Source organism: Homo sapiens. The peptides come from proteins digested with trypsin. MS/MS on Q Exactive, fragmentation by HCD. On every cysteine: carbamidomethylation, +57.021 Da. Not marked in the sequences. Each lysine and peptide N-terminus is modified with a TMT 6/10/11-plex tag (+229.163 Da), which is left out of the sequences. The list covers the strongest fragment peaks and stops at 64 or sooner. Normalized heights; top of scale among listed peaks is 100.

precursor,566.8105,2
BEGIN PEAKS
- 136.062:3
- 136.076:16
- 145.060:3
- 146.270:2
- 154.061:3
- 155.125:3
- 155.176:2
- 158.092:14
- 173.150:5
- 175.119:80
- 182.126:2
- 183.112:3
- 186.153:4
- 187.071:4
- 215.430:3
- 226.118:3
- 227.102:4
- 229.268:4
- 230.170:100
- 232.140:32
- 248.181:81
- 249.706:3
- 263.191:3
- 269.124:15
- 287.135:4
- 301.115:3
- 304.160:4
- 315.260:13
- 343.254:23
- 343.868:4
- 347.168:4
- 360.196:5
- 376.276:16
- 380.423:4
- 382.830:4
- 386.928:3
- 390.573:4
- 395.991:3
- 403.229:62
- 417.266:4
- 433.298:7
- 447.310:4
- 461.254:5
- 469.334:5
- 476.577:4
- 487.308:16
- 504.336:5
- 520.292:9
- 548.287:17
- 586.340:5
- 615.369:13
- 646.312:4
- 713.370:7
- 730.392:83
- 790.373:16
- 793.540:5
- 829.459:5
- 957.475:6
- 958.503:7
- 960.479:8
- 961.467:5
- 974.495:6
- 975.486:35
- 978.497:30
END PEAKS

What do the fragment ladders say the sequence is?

Precursor m/z = 566.8105, charge = 2+, neutral mass = 1131.606 Da.

y series, reading in from the C-terminus, initial value water plus a proton (19.018):
y1 175.119: +156.101 = R
y2 304.160: +129.041 = E
y3 403.229: +99.069 = V
y5 646.312: +243.083 = perhaps D + Q, or E + N, or G + W (order unknown)
y7 790.373: +144.061 = perhaps G + S (order unknown)
From the final y ion to the whole peptide (MH+): 342.24 = L/I with the terminal +229.16

Reading from the N-terminal end, the b series starts at a proton (1.007):
b1 343.254: +342.247 = L/I with the terminal +229.16
b3 487.308: +144.054 = perhaps G + S (order unknown)
b4 615.369: +128.061 = Q
b5 730.392: +115.023 = D
b6 829.459: +99.067 = V
b7 958.503: +129.044 = E
Final b -> MH+ less water: 156.10 = R

From these steps alone: L<gap 144.054>QDVER. Leu and Ile weigh the same, so both are written L.

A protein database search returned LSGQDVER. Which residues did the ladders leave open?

SG weighs 144.053, for the gap of 144.054.
The whole peptide comes to 1131.609 Da, against 1131.606 measured.

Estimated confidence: almost certain, 99%
Assigned peaks:
145.06 → internal-SG
158.09 → y1-NH3
175.12 → y1
230.17 → intact tag
287.14 → y2-NH3
301.12 → internal-GQD
304.16 → y2
315.26 → a1
343.25 → b1
403.23 → y3
487.31 → b3
615.37 → b4
646.31 → y5
713.37 → b5-NH3
730.39 → b5
790.37 → y7
829.46 → b6
958.50 → b7